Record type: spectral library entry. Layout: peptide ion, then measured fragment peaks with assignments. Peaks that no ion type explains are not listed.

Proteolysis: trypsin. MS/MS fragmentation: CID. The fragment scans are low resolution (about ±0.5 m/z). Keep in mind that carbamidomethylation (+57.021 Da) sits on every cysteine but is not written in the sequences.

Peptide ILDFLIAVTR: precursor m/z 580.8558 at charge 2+
559.15|100 "y5"
446.08|98 "y4"
375.13|72 "y3"
715.26|59 "b6"
602.12|56 "b5"
786.26|50 "b7"
672.12|41 "y6"
447.04|33 "y4 isotope"
275.99|32 "y2"
489.06|31 "b4"
885.22|31 "b8"
560.13|27 "y5 isotope"
603.09|26 "b5 isotope"
376.13|22 "y3 isotope"
227.04|22 "b2"
342.08|21 "b3"
673.19|20 "y6 isotope"
819.20|19 "y7"
199.13|18 "a2"
716.19|18 "b6 isotope"
787.17|18 "b7 isotope"
986.27|16 "b9"
886.26|11 "b8 isotope"
490.00|10 "b4 isotope"
175.01|6 "y1"
987.21|5 "b9 isotope"
461.05|5 "a4"
Match confidence: 0.99

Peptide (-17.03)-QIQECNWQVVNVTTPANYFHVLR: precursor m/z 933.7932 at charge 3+
558.80|100 "y9^2+"
1079.44|83 "y18^2+"
859.30|74 "y21^3+"
766.42|70 "y13^2+"
1224.14|66 "y20^2+"
1022.62|59 "y17^2+"
815.83|54 "y14^2+"
1159.40|48 "y19^2+"
865.34|43 "y15^2+"
660.32|29 "y11^2+"
709.88|20 "y12^2+"
482.13|20 "b4"
Match confidence: 0.99

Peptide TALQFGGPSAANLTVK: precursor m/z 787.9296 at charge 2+
1014.27|100 "y11"
701.89|82 "y14^2+"
645.19|76 "y6"
900.24|70 "y9"
1015.26|66 "y11 isotope"
1161.32|59 "y12"
957.27|55 "y10"
1162.22|54 "y12 isotope"
901.23|38 "y9 isotope"
675.16|34 "b7"
646.10|34 "y6 isotope"
561.06|31 "b5"
930.18|27 "b10"
414.08|24 "b4"
574.07|21 "y5"
958.23|20 "y10 isotope"
676.20|17 "b7 isotope"
600.09|17 "b6-H2O"
347.04|14 "y3"
460.02|14 "y4"
618.11|14 "b6"
931.10|12 "b10 isotope"
544.05|11 "b5-NH3"
716.17|10 "y7"
Match confidence: 0.99

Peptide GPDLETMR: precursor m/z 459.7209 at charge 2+
764.10|100 "y6"
536.09|88 "y4"
450.27|85 "p-H2O^2+"
407.08|64 "y3"
355.05|39 "a4"
270.03|34 "b3"
383.07|33 "b4"
649.10|32 "y5"
765.10|30 "y6 isotope"
537.08|27 "y4 isotope"
431.05|20 "y7^2+"
650.16|16 "y5 isotope"
512.15|16 "b5"
155.05|11 "b2"
175.05|11 "y1"
408.01|11 "y3 isotope"
306.10|11 "y2"
494.09|10 "b5-H2O"
156.97|8 "y1-H2O"
389.06|6 "y3-H2O"
Match confidence: 0.99

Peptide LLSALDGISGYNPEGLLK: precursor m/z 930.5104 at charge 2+
1077.28|100 "y10"
1078.26|65 "y10 isotope"
990.26|48 "y9"
770.21|46 "y7"
656.16|44 "y6"
783.16|43 "b8"
870.27|29 "b9"
991.27|27 "y9 isotope"
1362.37|26 "y13"
1247.34|25 "y12"
817.18|23 "y16^2+"
1204.39|20 "b12"
765.17|18 "b8-H2O"
755.27|17 "a8"
613.05|17 "b6"
657.12|17 "y6 isotope"
1248.33|17 "y12 isotope"
871.16|14 "b9 isotope"
670.05|14 "b7"
771.18|14 "y7 isotope"
652.09|14 "b7-H2O"
539.05|11 "y10^2+"
784.15|11 "b8 isotope"
766.20|11 "b8-H2O isotope"
Match confidence: 0.99